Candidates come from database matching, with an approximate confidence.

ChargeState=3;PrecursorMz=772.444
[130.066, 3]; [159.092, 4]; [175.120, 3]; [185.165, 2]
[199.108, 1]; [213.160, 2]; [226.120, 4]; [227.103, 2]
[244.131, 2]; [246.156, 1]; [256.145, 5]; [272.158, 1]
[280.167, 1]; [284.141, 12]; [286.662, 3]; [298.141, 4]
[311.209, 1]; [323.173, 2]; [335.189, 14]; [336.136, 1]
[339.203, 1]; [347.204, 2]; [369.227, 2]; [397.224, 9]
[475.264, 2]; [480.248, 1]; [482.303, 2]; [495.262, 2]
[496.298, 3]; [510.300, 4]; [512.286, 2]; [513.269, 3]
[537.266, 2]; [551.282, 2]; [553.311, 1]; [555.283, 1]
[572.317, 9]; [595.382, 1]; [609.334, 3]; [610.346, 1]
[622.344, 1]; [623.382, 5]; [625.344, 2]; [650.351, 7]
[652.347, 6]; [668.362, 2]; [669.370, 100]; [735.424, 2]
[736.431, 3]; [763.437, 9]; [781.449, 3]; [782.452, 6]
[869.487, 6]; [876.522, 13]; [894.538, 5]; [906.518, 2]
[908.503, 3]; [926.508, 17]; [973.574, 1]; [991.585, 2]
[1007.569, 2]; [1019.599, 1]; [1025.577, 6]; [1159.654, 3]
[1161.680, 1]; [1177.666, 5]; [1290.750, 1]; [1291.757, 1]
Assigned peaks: {"y1 +R": 175.120, "y2 +A": 246.156, "y3 +T": 347.204, "y4 +Q": 475.264, "y5 +P": 572.317, "y5^2": 286.662, "y6 +P": 669.370, "y6^2": 335.189, "y7 +L": 782.452, "y8 +S": 869.487, "y9 +G": 926.508, "y10 +V": 1025.577, "b7": 668.362, "b8 +L": 781.449, "b9 +L": 894.538, "b10 +P": 991.585, "b11 +W": 1177.666, "b12 +L": 1290.750, "y6-NH3": 652.347, "y9-H2O": 908.503, "y10-H2O": 1007.569, "b5-H2O": 480.248, "b6-H2O": 551.282, "b7-H2O": 650.351, "b8-H2O": 763.437, "b9-H2O": 876.522, "b10-H2O": 973.574, "b11-H2O": 1159.654, "internal VL-CO": 185.165, "internal TP": 199.108, "internal VL": 213.160, "internal PQ": 226.120, "internal PE": 227.103, "internal VGS": 244.131, "internal PW-CO": 256.145, "internal PW": 284.141, "internal PEA": 298.141, "internal PPQ": 323.173, "internal LPW": 397.224, "internal PPQTA": 495.262, "internal PWLVG": 553.311, "internal PEAVLL": 623.382, "Imm-W": 159.092, "b12 M+1": 1291.757}
Possible peptides:
* LGTPEAVLLPWLVGSLPPQTAR, confident
PTMs: none
Molecular formula: C108H175N27O29
Calculated monoisotopic mass: 2314.3049 Da
Matched intensity: 86%
Protein match: Protein fuzzy homolog (FUZ, Q9BT04)
Residues: 197-218
Protein's organism: Homo sapiens

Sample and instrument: Species of origin: Homo sapiens. Proteolysis was carried out with trypsin. Fragmentation by HCD.